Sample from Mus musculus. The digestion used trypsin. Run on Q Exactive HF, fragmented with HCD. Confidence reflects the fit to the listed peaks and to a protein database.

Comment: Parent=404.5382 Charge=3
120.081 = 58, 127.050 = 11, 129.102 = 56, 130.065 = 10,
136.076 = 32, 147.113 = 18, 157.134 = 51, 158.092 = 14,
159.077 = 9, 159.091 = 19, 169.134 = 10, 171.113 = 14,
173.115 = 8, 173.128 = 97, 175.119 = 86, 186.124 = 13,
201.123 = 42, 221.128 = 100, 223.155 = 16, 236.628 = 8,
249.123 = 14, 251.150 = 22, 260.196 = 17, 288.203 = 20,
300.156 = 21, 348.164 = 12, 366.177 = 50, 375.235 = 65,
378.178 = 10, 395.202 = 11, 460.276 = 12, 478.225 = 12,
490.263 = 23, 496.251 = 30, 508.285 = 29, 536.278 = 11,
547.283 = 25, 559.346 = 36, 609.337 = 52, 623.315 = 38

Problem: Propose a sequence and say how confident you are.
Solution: DLHIGEGDSIR
Probability correct: 0.99

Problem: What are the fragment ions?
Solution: [(175.119, "y1"), (288.203, "y2"), (375.235, "y3"), (490.263, "y4"), (547.283, "y5"), (366.177, "b3"), (536.278, "b5"), (158.092, "y1-NH3"), (236.628, "y4-H2O 2+"), (348.164, "b3-H2O"), (201.123, "a2"), (508.285, "a5"), (300.156, "internal-IGE")]

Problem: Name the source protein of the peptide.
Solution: Persulfide dioxygenase ETHE1, mitochondrial (Ethe1, Q9DCM0), residues 111 to 121.